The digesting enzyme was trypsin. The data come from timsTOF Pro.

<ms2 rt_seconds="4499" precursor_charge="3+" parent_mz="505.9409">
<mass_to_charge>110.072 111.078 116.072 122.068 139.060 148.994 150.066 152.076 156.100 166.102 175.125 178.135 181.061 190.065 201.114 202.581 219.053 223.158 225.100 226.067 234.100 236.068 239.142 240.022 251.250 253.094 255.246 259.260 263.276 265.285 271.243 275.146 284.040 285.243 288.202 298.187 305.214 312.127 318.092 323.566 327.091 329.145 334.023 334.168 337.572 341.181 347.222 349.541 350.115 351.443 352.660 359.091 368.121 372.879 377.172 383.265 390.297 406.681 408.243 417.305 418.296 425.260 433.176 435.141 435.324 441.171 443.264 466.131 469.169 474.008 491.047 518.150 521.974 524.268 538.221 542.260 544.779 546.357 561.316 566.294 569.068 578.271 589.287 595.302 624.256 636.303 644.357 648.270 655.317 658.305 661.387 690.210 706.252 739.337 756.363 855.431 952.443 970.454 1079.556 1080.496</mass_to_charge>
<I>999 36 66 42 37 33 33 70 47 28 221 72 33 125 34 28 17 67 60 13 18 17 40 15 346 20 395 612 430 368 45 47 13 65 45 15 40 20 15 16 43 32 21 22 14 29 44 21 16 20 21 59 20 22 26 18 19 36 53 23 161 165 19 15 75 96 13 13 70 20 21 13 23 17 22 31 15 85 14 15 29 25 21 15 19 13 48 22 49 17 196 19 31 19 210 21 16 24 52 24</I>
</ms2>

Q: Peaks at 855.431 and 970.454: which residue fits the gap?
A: A residue mass of 115.027, that of aspartate (D), matches the observed gap of 115.023.

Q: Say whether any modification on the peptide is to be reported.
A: Yes; a TMTpro tag on the N-terminus.

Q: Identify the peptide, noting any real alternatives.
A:
1. (+304.21)-LQDVTDDHIR: 99%

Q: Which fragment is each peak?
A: [(110.072, "H immonium"), (288.202, "y2"), (305.214, "tag ion"), (368.121, "internal DDH"), (390.297, "a1"), (408.243, "y3-NH3"), (418.296, "b1"), (425.260, "y3"), (469.169, "internal TDDH"), (546.357, "b2"), (644.357, "b3-NH3"), (655.317, "y5"), (661.387, "b3"), (739.337, "y6-NH3"), (756.363, "y6"), (855.431, "y7"), (952.443, "y8-H2O"), (970.454, "y8"), (1080.496, "y9-H2O")]